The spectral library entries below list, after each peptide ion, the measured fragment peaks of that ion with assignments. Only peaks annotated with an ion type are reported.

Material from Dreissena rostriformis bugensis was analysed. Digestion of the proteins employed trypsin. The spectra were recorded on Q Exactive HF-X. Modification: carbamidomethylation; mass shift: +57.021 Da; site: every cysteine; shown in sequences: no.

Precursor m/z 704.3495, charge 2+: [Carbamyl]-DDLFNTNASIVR
120.081(1000) <immonium F>
158.092(29) <y1-NH3>
159.040(94) <b1>
175.119(222) <y1>
254.150(44) <internal ASI-H2O>
272.162(38) <internal ASI>
274.067(225) <b2>
274.188(76) <y2>
359.156(117) <a3>
376.188(57) <internal DLF>
387.153(163) <b3>
474.300(34) <y4>
545.343(48) <y5>
659.385(68) <y6>
760.435(141) <y7>
856.469(47) <y8-H2O>
857.456(119) <y8-NH3>
874.474(346) <y8>
1003.533(35) <y9-H2O>
1004.514(102) <y9-NH3>
1021.536(222) <y9>
Chance of being right: 85%

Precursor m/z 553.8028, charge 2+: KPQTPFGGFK
101.071(61) <immonium Q>
101.108(53) <a1>
120.081(275) <immonium F>
129.102(1000) <y1-H2O>
130.087(203) <y1-NH3>
147.113(368) <y1>
209.128(45) <b2-NH3>
226.155(120) <b2>
302.150(46) <internal PFG>
309.157(135) <internal PQT-H2O>
327.167(86) <internal PQT>
333.192(55) <y3-H2O>
336.203(56) <b3-H2O>
351.204(43) <y3>
408.223(62) <y4>
480.752(56) <b9 2+>
481.249(72) <y9-NH3 2+>
489.755(133) <y9 2+>
544.796(87) <parent-H2O 2+>
545.295(106) <parent-NH3 2+>
652.345(323) <y6>
735.376(70) <y7-H2O>
753.394(230) <y7>
813.422(68) <b8>
864.435(167) <y8-NH3>
881.447(61) <y8>
960.487(75) <b9>
978.506(325) <y9>
Chance of being right: 99%

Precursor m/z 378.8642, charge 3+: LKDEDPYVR
102.055(203) <immonium E>
136.076(589) <immonium Y>
158.092(123) <y1-NH3>
175.119(805) <y1>
217.082(70) <internal DE-CO>
233.127(148) <internal PY-CO>
235.144(105) <internal YV-CO>
242.186(101) <b2>
244.130(69) <internal KD>
245.076(93) <internal DE>
257.161(123) <y2-NH3>
261.124(90) <internal PY>
263.138(56) <internal YV>
267.655(389) <y4 2+>
274.187(901) <y2>
339.203(68) <b3-H2O>
355.160(56) <internal KDE-H2O>
357.214(115) <b3>
360.103(66) <internal DED>
373.171(58) <internal KDE>
420.224(66) <y3-NH3>
437.250(999) <y3>
458.259(56) <a4>
468.245(46) <b4-H2O>
486.257(170) <b4>
488.199(236) <internal KDED>
517.275(86) <y4-NH3>
534.303(1000) <y4>
583.273(65) <b5-H2O>
601.281(241) <b5>
698.330(46) <b6>
893.400(57) <y7>
Chance of being right: 95%

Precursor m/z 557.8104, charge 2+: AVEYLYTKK
102.055(113) <immonium E>
129.103(1000) <y1-H2O>
130.087(336) <y1-NH3>
136.076(695) <immonium Y>
143.118(895) <a2>
147.113(509) <y1>
171.113(424) <b2>
261.156(58) <y4-H2O 2+>
275.208(109) <y2>
300.156(84) <b3>
376.256(150) <y3>
406.197(92) <internal EYL>
463.756(100) <y7-H2O 2+>
652.402(162) <y5>
815.474(220) <y6>
926.497(90) <y7-H2O>
944.511(381) <y7>
Chance of being right: 99%